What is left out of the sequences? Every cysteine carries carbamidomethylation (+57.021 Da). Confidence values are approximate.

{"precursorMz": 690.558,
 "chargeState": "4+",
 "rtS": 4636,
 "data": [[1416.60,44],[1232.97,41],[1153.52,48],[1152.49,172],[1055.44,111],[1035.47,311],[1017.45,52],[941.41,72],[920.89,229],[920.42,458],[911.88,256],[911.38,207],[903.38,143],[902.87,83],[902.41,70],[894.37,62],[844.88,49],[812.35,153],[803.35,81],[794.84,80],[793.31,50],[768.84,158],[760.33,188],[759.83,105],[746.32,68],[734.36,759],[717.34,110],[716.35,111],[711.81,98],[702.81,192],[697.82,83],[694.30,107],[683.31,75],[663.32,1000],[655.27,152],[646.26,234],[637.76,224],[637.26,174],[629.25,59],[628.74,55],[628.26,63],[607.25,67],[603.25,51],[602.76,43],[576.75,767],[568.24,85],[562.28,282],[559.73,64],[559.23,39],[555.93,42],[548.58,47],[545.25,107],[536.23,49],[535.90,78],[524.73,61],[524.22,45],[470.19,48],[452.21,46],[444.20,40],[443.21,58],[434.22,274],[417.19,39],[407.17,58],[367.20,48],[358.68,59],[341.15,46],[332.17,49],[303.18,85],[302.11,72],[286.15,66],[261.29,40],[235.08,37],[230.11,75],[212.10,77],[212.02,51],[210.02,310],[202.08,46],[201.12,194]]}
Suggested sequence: QASHAEGEHTSSSLNSTDWATQMQR
ID confidence: near certain, 99%
Elemental formula: C111H171N37O44S | Monoisotopic mass: 2758.2001 Da | Backbone bonds with an ion: 13 of 24 | Precursor neutral mass: 2758.203 Da
What each peak is: 303.18: y2, 434.22: y3, 562.28: y4, 663.32: y5, 332.17: y5++, 734.36: y6, 1035.47: y8, 341.15: b7++, 524.73: b10++, 568.24: b11++, 655.27: b13++, 711.81: b14++, 768.84: b15++, 812.35: b16++, 286.15: y2-NH3, 417.19: y3-NH3, 545.25: y4-NH3, 716.35: y6-H2O, 358.68: y6-H2O++, 452.21: y7-NH3++, 1017.45: y8-H2O, 407.17: b4-NH3, 607.25: b6-NH3, 793.31: b8-NH3, 559.73: b11-NH3++, 602.76: b12-H2O++, 603.25: b12-NH3++, 646.26: b13-H2O++, 702.81: b14-H2O++, 759.83: b15-H2O++, 760.33: b15-NH3++, 803.35: b16-H2O++, 911.38: b18-H2O++, 911.88: b18-NH3++, 201.12: int. SL, 202.08: int. NS, 212.10: int. TQ-H2O, 230.11: int. TQ, 302.11: int. DW

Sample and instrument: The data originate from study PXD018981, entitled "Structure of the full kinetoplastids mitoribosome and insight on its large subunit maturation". Species in the dataset: Leishmania tarentolae and Trypanosoma cruzi cruzi. Enzymatic digestion was performed using trypsin. Spectra from Q Exactive.